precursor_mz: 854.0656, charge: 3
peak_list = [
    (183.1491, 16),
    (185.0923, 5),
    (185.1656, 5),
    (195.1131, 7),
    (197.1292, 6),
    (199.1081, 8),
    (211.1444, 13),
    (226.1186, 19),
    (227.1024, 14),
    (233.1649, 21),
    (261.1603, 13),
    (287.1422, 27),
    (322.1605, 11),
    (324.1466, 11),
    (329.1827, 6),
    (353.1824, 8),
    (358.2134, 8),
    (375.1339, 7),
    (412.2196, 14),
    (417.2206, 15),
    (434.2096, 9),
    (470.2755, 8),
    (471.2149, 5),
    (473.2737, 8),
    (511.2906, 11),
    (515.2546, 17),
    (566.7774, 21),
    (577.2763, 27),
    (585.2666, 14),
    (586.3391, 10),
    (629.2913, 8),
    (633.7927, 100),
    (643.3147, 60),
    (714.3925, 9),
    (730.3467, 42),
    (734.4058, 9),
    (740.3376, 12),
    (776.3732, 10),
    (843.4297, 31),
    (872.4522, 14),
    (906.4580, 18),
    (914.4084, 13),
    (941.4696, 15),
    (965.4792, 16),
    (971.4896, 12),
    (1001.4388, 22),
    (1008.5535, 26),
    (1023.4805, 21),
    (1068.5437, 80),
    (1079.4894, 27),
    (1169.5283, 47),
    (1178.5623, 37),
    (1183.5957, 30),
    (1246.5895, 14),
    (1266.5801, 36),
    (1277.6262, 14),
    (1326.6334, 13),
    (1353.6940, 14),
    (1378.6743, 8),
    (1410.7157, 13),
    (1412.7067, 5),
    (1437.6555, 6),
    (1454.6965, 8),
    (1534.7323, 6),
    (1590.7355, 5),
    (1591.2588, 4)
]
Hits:
- FFGNVELMQDLPPASSSYPSMSR [strong, 90%]
Molecular formula: C113H170N28O36S2; Monoisotopic mass: 2559.1774 Da; Share of listed intensity explained: 25%; Bond coverage: 6 of 22; Stretches of unproven order: F1-L11, P13-A14, P19-R23
Assignments: y5 at 577.28 | y6 +Y at 740.34 | y8 +SS at 914.41 | y9 +S at 1001.44 | y11 +PA at 1169.53 | y11²⁺ at 585.27 | y12 +P at 1266.58 | y12²⁺ at 633.79 | internal PPAS at 353.18 | internal MQD at 375.13
Probably mixed in: SIQTVVSCLFNPENR (2+, m/z 853.93): b3 at 329.18 | y4 at 515.25 | y6 at 776.37 | y9 at 1079.49 | y10 at 1178.56 | y11 at 1277.63 | y12 at 1378.67

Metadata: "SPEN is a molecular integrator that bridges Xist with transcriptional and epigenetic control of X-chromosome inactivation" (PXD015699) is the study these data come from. The sample was prepared from Mus musculus. For digestion, trypsin was used. For these measurements the instrument was Q Exactive HF-X and fragmentation was done by HCD.